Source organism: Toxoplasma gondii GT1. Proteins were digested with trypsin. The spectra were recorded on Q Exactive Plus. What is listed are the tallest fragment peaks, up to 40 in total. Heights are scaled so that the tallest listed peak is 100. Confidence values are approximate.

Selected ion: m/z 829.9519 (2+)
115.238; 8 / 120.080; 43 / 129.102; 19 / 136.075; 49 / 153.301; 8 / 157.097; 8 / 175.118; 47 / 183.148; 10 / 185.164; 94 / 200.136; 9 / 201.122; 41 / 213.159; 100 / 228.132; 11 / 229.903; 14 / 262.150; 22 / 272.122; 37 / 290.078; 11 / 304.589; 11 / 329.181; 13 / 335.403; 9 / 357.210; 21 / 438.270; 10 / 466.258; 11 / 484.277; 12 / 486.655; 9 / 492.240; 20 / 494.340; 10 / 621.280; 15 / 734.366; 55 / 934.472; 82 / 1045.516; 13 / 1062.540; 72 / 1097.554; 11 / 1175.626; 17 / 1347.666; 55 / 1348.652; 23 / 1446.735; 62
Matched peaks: 175.118 y1, 262.150 y2, 492.240 y4, 621.280 y5, 734.366 y6, 934.472 y8, 1062.540 y9, 1175.626 y10, 1347.666 y12, 1446.735 y13, 213.159 b2, 484.277 b5, 1045.516 y9-NH3, 466.258 b5-H2O, 185.164 a2, 129.102 VG-CO internal, 157.097 VG internal, 201.122 SL internal, 272.122 VGD internal, 329.181 IQS internal
Suggested sequence: LVVGDIQSLLETESR
Certainty: confident, 99%
Precursor error: +0.4 ppm | Intensity explained: 75% | Bond coverage: 10 of 14 | Protein match: Glycine cleavage T-protein (Aminomethyl transferase) domain-containing protein (TGGT1_237470, S7UR63) | Precursor neutral mass: 1657.889 Da | Order taken from the database: L1-V2, G4-D5, S8-L9, T12-E13